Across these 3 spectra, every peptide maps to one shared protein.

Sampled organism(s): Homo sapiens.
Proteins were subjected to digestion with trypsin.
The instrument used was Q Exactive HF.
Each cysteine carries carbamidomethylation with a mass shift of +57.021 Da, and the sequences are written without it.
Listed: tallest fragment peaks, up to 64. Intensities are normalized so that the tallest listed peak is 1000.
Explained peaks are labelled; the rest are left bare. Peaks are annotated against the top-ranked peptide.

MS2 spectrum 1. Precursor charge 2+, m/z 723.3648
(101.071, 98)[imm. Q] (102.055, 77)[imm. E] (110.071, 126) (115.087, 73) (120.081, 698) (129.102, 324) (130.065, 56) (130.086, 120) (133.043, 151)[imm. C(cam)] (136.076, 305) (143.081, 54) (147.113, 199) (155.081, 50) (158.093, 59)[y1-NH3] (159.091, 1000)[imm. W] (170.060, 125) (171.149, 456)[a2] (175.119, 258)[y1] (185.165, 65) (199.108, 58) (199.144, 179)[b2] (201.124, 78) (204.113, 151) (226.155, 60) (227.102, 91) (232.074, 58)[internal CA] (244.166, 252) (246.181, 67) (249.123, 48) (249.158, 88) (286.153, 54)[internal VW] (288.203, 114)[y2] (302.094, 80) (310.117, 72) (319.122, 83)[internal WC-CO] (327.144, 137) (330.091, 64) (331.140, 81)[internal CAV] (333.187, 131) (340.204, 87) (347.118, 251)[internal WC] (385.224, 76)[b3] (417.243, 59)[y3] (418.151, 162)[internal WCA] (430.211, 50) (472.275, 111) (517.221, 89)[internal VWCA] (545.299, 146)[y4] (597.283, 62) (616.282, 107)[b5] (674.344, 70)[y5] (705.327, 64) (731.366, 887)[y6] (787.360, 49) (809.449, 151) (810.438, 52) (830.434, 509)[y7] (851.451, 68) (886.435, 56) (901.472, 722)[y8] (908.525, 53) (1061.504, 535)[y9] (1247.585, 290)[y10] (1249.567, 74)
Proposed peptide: VVWCAVGEQELR (confidence 0.99)

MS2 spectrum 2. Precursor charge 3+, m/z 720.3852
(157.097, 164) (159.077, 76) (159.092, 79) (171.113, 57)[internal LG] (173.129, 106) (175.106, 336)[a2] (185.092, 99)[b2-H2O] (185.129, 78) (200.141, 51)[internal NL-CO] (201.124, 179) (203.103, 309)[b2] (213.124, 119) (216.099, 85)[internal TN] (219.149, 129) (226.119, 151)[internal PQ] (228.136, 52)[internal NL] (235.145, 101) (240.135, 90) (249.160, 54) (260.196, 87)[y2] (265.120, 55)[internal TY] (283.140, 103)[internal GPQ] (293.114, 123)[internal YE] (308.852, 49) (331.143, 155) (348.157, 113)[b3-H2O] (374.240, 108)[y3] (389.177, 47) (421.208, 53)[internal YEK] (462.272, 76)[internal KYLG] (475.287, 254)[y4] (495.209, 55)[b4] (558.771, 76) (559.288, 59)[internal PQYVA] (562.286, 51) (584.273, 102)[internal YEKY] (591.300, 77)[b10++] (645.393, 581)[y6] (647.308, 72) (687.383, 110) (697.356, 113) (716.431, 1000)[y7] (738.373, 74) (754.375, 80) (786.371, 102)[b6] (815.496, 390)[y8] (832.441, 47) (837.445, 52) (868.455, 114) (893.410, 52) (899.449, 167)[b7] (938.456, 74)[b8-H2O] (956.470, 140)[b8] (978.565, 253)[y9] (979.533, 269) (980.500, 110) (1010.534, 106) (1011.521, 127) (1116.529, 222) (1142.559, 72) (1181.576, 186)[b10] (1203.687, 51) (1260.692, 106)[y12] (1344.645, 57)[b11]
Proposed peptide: TTYEKYLGPQYVAGITNLK (confidence 0.99)

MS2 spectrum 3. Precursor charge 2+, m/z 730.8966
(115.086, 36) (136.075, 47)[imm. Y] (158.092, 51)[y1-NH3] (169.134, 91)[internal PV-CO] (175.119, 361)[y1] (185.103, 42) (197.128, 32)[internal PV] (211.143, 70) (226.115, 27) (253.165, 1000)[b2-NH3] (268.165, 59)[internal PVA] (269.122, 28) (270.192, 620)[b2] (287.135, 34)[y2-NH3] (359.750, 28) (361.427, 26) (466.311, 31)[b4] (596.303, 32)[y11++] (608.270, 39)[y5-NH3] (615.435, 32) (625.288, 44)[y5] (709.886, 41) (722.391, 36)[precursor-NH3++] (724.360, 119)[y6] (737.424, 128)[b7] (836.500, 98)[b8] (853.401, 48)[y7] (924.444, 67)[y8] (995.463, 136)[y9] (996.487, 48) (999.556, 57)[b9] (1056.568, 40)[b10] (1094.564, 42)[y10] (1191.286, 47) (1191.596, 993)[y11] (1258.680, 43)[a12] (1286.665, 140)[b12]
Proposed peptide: LRPVAAEVYGTER (confidence 0.99)

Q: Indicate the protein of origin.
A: Lactotransferrin (LTF, P02788).

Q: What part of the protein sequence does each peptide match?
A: LRPVAAEVYGTER (93-105), VVWCAVGEQELR (364-375), TTYEKYLGPQYVAGITNLK (676-694).

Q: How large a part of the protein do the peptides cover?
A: Residues covered: 44; residues in the protein: 710; coverage: 6%.